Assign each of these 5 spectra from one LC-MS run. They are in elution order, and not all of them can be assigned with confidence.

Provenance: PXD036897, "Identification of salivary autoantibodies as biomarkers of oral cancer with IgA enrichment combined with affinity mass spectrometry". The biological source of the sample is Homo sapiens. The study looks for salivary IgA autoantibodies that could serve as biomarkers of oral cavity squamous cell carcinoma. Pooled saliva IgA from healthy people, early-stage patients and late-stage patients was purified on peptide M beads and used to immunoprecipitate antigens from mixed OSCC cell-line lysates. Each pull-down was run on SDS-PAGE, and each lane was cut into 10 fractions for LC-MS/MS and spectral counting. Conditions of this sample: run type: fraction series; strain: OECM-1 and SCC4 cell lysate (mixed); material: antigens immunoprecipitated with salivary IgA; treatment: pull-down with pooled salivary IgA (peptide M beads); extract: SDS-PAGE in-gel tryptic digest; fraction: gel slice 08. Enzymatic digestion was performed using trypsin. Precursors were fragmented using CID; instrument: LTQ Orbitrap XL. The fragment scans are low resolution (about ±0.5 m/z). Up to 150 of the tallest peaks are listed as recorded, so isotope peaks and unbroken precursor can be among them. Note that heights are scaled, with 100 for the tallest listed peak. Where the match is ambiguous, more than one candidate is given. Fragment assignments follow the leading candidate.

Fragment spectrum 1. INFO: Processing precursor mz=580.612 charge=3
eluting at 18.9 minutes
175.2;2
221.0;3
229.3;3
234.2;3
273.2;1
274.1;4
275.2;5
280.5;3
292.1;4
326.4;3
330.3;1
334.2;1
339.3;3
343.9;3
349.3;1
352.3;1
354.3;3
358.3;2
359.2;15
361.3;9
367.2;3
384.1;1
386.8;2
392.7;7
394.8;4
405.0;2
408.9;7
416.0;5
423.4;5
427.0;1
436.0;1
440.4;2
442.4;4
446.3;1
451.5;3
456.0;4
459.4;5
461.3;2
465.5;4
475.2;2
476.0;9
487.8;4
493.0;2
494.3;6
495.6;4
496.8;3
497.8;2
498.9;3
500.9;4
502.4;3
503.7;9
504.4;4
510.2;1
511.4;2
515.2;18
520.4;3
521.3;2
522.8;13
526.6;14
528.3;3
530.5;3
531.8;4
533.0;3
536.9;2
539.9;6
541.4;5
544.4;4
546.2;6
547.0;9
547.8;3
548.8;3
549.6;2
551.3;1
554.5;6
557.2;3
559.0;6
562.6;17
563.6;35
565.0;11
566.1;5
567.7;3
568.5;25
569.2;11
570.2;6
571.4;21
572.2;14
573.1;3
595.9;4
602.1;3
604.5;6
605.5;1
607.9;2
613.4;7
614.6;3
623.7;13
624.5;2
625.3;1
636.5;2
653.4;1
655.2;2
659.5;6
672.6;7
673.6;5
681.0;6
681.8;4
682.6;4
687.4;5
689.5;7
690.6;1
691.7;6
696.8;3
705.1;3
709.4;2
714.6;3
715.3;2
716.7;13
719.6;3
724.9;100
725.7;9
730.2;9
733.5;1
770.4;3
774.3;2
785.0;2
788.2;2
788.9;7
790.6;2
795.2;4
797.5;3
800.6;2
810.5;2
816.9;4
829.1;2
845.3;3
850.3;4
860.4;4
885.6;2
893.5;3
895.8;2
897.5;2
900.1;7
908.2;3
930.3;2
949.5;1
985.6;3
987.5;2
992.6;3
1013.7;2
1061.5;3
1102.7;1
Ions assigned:
ion	m/z
y3 +PSR	359.2
y5 +GV	515.2
y7 +GS	659.5
y12^2+	623.7
y14^2+ +SD	724.9
y15^3+ +K	526.6
b2 +YK	292.1
b4 +SD	494.3
y11-H2O^2+	571.4
b9^3+ or b3-H2O	361.3
y10^2+ or b15^3+	522.8
Peptide: YKSDSDKQQ[Deamidated]GSGVPSR
Confidence: about even, 50%
Also possible: YKSDSDKQ[Deamidated]QGSGVPSR [about even, 50%]
Same sequence; the site is what is uncertain.
Measured neutral mass: 1738.814 Da

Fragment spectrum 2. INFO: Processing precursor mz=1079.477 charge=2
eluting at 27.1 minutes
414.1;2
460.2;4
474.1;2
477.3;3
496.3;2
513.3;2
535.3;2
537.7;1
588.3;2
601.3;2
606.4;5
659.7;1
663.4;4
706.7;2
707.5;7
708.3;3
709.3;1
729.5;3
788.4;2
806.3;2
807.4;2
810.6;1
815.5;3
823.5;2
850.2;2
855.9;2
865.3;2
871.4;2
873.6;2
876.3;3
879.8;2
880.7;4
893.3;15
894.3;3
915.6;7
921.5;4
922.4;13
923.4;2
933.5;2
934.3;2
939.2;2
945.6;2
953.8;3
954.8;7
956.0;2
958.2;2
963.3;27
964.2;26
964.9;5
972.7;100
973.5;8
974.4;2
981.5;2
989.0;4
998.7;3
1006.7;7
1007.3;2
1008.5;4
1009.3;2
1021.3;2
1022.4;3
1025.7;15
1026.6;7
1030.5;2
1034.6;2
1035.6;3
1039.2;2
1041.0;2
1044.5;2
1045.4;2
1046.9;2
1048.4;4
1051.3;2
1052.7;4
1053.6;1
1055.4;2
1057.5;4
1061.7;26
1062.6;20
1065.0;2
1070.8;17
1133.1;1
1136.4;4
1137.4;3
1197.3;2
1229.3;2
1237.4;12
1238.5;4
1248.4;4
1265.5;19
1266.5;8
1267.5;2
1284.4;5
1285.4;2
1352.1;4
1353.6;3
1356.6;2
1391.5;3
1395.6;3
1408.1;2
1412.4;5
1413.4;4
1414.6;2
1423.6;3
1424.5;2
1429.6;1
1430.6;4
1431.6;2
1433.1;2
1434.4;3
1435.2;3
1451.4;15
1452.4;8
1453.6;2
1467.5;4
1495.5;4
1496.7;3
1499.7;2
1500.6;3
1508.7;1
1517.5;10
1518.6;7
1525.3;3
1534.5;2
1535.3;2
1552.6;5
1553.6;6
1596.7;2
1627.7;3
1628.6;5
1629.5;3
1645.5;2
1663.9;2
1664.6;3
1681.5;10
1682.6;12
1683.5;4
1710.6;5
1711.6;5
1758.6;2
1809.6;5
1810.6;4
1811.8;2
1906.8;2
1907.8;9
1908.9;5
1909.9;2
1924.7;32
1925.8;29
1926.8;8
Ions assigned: nothing assigned
Peptide: none found
Measured neutral mass: 2156.939 Da

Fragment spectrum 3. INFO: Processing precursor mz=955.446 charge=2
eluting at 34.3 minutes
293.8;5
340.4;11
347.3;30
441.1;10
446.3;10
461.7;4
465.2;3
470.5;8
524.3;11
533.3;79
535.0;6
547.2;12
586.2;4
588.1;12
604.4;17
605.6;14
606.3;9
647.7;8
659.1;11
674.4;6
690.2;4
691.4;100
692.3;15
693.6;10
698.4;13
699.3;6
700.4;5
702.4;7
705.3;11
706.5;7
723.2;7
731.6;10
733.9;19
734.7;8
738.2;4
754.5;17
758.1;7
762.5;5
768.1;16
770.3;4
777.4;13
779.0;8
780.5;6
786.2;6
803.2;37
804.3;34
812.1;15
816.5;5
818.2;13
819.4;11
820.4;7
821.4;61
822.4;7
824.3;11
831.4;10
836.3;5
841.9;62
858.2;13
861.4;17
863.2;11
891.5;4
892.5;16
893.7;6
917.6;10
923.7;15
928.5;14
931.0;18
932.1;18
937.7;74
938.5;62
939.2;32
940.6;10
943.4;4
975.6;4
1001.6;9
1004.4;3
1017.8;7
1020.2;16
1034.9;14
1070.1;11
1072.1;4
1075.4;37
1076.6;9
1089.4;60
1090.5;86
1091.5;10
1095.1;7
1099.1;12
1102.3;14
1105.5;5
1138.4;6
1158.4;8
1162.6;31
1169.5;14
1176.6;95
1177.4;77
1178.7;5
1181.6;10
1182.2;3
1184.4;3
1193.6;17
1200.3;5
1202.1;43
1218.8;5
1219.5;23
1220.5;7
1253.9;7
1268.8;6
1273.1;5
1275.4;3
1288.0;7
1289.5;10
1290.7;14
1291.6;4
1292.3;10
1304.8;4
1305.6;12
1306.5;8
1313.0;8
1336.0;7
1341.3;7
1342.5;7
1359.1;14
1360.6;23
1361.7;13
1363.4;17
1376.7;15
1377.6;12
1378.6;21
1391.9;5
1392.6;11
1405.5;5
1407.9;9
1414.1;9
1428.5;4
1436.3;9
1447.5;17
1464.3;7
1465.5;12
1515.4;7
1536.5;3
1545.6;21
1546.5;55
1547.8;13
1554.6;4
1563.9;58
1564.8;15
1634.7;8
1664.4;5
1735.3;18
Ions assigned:
ion	m/z
y3 +GDR	347.3
y4 +V	446.3
y5 +S	533.3
y6 +A	604.4
y7 +S	691.4
y11	1089.4
y12 +S	1176.6
y13 +Q[Deamidated]	1305.6
y15^2+ +M[Oxidation]T	777.4
y16^2+ +Q	841.9
b7	821.4
b11	1219.5
b15	1563.9
y7-NH3	674.4
y10-NH3	975.6
b12-NH3	1289.5
b13-NH3	1360.6
y7 M+1	692.3
b7 M+1	822.4
y12 M+1	1177.4
b11 M+1	1220.5
b13-NH3 M+1	1361.7
b15 M+1	1564.8
Peptide: DIQM[Oxidation]TQ[Deamidated]SPSTLSASVGDR
Confidence: highly likely, 90%
Also possible: none found
Elemental formula: C76H128N22O33S; Measured neutral mass: 1908.877 Da

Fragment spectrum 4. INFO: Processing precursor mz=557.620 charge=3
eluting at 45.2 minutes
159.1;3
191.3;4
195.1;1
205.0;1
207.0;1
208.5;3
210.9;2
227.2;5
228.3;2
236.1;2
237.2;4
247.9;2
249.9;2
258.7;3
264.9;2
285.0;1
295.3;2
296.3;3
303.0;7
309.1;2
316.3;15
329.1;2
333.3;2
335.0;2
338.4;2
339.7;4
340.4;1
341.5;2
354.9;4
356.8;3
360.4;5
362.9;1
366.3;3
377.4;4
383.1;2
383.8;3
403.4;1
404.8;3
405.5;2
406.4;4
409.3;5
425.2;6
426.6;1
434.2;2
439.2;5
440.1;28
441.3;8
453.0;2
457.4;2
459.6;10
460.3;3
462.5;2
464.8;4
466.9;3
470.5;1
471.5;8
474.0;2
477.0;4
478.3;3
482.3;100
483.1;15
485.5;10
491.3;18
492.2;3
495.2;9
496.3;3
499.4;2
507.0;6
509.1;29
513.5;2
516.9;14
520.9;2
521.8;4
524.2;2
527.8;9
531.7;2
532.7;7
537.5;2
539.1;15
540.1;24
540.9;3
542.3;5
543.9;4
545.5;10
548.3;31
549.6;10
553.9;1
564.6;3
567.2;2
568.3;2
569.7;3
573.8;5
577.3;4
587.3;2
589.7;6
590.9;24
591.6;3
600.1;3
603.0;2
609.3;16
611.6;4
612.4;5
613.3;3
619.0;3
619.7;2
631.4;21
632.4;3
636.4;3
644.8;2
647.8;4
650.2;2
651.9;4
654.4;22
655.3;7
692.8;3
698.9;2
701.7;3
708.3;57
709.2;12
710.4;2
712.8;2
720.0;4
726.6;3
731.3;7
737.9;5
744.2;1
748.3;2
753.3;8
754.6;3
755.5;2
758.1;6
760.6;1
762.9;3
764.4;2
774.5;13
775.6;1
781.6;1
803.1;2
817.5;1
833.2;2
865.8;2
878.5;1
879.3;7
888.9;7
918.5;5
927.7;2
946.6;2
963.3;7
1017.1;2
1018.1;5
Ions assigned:
ion	m/z
y5	491.3
y6 +Y	654.4
y9^2+ +PLV	482.3
b3 +C[Propionamide]YT	439.2
b5 +AV	609.3
b6 +V	708.3
b8 +PL	918.5
b8^2+	459.6
b10^2+ +VY	590.9
y6 M+1	655.3
b6 M+1	709.2
Peptide: C[Propionamide]YTAVVPLVYGGETK
Confidence: more likely than not, 70%
Also possible: other [less likely, 30%]
Measured neutral mass: 1669.838 Da

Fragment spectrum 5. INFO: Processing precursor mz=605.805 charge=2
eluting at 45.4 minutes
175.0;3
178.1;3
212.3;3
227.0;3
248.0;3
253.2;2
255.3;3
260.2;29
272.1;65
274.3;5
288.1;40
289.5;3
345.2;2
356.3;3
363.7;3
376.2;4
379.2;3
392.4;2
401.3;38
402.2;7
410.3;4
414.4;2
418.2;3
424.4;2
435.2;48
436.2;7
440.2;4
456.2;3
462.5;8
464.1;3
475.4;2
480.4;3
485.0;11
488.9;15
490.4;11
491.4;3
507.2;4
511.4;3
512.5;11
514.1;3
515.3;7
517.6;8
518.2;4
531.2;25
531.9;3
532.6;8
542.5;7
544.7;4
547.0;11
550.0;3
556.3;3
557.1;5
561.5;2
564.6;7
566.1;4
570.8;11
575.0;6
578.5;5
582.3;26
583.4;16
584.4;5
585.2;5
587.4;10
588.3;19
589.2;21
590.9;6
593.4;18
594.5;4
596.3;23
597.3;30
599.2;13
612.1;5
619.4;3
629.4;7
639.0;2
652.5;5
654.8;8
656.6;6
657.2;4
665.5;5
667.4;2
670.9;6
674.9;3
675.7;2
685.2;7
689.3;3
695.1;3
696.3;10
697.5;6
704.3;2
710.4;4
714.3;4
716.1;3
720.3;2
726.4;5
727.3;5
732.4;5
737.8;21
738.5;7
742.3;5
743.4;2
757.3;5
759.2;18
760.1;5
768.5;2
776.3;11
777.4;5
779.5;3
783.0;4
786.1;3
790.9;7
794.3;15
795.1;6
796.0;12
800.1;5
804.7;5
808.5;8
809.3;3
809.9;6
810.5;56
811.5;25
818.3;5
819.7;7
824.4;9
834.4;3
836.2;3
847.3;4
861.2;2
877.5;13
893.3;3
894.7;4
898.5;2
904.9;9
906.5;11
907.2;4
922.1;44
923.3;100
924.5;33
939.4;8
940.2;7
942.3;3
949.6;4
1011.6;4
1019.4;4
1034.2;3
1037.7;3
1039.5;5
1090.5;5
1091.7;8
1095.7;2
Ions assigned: nothing assigned
Peptide: unassigned
Measured neutral mass: 1209.595 Da